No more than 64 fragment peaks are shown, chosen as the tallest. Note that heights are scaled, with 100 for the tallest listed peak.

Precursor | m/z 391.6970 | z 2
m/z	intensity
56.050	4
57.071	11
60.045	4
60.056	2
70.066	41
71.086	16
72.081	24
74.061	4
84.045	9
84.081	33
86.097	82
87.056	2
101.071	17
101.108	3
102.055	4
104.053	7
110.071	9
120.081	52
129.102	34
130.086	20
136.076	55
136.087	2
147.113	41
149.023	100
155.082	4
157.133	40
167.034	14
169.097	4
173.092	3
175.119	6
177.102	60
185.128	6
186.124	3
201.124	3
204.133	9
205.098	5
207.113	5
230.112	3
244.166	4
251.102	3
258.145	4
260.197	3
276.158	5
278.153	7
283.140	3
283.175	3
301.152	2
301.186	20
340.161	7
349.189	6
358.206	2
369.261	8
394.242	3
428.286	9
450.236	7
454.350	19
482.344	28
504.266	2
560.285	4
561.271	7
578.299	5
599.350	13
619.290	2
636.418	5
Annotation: 147.113 (y1), 278.153 (y2), 349.189 (y3), 450.236 (y4), 578.299 (y5), 205.098 (b2), 129.102 (y1-H2O), 130.086 (y1-NH3), 560.285 (y5-H2O), 561.271 (y5-NH3), 177.102 (a2), 283.140 (int. QTA-H2O), 301.152 (int. QTA), 74.061 (imm. T), 84.045 (imm. Q-NH3), 84.081 (imm. K-NH3), 101.071 (imm. Q), 101.108 (imm. K), 104.053 (imm. M), 120.081 (imm. F)
Possible peptides: {"GFQTAMK": "85%"}
Mods: none | Bonds covered: 5 of 6 | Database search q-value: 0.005 | Precursor neutral mass: 781.379 Da | Order taken from the database: G1-F2

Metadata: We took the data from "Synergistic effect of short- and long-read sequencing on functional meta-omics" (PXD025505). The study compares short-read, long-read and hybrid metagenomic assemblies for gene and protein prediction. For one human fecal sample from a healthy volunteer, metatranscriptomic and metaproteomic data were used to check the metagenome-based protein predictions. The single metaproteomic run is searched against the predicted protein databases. Recorded for this sample: organism: human gut metagenome; material: feces; clinical group: healthy; extract: protein fraction from sequential DNA/RNA/protein extraction, in-gel tryptic digest. Proteins were cut into peptides with trypsin. The instrument in this experiment was Q Exactive HF.